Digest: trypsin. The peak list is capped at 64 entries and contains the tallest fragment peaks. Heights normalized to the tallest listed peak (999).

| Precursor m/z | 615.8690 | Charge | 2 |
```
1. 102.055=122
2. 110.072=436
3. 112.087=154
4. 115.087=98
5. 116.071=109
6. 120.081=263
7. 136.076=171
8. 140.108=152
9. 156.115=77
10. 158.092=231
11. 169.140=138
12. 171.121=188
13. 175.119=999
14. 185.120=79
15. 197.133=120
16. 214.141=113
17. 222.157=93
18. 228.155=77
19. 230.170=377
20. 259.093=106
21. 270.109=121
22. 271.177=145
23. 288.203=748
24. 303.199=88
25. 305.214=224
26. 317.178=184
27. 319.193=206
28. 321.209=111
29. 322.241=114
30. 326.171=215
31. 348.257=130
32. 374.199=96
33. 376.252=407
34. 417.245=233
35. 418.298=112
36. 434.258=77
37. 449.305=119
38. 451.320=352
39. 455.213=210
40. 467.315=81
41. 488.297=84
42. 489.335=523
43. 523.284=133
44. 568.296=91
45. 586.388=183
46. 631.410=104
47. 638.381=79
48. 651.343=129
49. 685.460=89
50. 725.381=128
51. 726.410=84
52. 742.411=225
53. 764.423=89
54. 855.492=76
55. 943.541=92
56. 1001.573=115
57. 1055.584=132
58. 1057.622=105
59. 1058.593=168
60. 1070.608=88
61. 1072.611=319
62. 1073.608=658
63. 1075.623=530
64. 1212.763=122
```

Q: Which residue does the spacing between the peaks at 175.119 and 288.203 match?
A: The gap equals 113.084 and corresponds to leucine or isoleucine (L/I), which has a residue mass of 113.084.

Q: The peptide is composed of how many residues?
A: Its length is 8 residues.

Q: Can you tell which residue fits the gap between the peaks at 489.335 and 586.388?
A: Measured gap 97.053 versus residue mass 97.053: a match to proline (P).

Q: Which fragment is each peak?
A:
175.119 y1 +R
288.203 y2 +L
417.245 y3 +E
742.411 y6 +PVE
855.492 y7 +L
376.252 b1 +(+304.21)-A
489.335 b2 +L
586.388 b3 +P
685.460 b4 +V
943.541 b6 +EE
158.092 y1-NH3
271.177 y2-NH3
725.381 y6-NH3
348.257 a1
326.171 int(PVE)
455.213 int(PVEE)
568.296 int(PVEEL)
102.055 immonium E
112.087 immonium R-NH3
305.214 cleaved tag

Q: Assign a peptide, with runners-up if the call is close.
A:
1. (+304.21)-ALPVEELR [0.90]

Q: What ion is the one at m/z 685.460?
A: The peak at m/z 685.460 is assigned to b4, which represents the first 4 residues (ALPV), charge 1+.

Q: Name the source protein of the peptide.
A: Protein Shroom1 (SHROOM1, Q2M3G4), residues 780 to 787.

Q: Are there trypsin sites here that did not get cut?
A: Zero missed sites.